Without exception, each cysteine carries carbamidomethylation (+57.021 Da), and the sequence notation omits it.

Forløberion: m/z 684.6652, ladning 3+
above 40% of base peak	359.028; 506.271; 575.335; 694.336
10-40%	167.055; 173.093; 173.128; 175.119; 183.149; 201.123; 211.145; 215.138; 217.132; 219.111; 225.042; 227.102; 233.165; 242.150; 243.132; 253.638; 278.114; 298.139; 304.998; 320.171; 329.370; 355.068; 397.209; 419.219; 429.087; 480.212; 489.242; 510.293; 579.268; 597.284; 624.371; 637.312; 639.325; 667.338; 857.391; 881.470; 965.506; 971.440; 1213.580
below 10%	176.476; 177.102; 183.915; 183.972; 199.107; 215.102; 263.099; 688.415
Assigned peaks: 506.271 = y4; 694.336 = y6; 298.139 = b3; 971.440 = y8; 857.391 = y7; 227.102 = int PE; 175.119 = y1; 397.209 = int PEAV; 243.132 = int IE; 253.638 = y4++; 510.293 = int PEAVI; 597.284 = b6; 215.138 = int IE-CO; 637.312 = y5; 489.242 = y4-NH3; 278.114 = int NY; 1213.580 = y10; 579.268 = b6-H2O; 480.212 = b5-H2O; 173.093 = a2; 199.107 = int PE-CO
Best candidate: EAPEAVIELENYGMPFSR (confidence 99%)
Chemical formula: C91H138N22O30S; Calculated monoisotopic mass: 2050.9670 Da; Error: +3.3 ppm; Bond coverage: 9 of 17; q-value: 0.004; Observed mass: 2050.974 Da

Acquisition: Protease: trypsin. Note that the data were acquired on Q Exactive HF-X with HCD fragmentation.